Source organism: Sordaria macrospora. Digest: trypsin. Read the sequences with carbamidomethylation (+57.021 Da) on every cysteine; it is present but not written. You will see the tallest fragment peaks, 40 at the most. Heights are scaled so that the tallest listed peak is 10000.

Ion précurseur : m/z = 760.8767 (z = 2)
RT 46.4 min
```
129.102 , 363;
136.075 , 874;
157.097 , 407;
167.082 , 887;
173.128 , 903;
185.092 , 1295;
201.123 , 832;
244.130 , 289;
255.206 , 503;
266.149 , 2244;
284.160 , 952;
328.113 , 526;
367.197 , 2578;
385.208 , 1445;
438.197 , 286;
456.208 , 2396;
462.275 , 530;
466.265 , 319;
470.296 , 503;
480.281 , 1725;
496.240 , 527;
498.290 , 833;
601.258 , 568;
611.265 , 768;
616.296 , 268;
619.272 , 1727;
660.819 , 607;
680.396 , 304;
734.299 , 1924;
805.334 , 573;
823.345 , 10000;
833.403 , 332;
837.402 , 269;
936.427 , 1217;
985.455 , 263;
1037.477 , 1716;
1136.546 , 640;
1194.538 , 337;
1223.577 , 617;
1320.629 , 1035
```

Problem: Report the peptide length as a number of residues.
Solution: Residue count: 14.

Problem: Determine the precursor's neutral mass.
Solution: The expression (m/z − 1.00728) × 2 evaluates to 1519.739 Da.

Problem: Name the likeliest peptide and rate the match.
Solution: VTPSVTIPDDKYDA
Confidence: confident, 99%

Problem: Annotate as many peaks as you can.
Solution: {"y4": 496.240, "y5": 611.265, "y7": 823.345, "y8": 936.427, "y9": 1037.477, "y10": 1136.546, "y11": 1223.577, "y12": 1320.629, "y12^2": 660.819, "b2": 201.123, "b4": 385.208, "y7-H2O": 805.334, "b4-H2O": 367.197, "b5-H2O": 466.265, "b7-H2O": 680.396, "a2": 173.128, "PS-CO internal": 157.097, "PS-H2O internal": 167.082, "PS internal": 185.092, "DK internal": 244.130, "PSV-H2O internal": 266.149, "PSV internal": 284.160, "PDD internal": 328.113, "PDDK internal": 456.208, "PSVTI internal": 498.290, "PDDKY internal": 619.272, "PDDKYD internal": 734.299, "immonium Y": 136.075}